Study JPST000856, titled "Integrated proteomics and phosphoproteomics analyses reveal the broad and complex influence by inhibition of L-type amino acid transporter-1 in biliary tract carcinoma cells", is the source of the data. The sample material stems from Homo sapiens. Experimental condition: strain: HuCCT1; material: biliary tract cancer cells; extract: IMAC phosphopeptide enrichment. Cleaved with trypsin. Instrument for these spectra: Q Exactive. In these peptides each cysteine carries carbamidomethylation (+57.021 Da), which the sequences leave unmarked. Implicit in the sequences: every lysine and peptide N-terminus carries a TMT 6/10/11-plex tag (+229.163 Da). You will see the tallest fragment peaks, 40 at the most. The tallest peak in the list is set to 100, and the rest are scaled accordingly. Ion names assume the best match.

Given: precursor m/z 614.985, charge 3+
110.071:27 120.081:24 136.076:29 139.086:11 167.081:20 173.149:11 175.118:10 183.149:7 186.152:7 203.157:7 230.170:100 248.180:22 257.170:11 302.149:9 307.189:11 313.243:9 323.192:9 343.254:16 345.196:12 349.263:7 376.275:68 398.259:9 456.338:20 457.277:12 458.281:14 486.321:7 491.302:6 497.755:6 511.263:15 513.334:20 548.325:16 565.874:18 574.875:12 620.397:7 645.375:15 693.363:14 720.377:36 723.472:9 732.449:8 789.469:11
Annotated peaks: 120.081 imm F; 230.170 cleaved tag; 323.192 y4^2; 343.254 b1; 376.275 y1; 456.338 b2; 491.302 y2; 548.325 y3; 645.375 y4; 732.449 b4; 789.469 b5
Best candidate: LLFEGAGS[Phospho]NPGDK (0.99)
Formula: C73[13C]8H130N17[15N]2O27P
Calculated monoisotopic mass: 1841.9330 Da
Explained intensity: 43%
Backbone bonds with an ion: 8 of 12
Source protein: V-type proton ATPase subunit d 1 (ATP6V0D1, P61421)
Protein positions: 276-288
Neutral mass: 1841.933 Da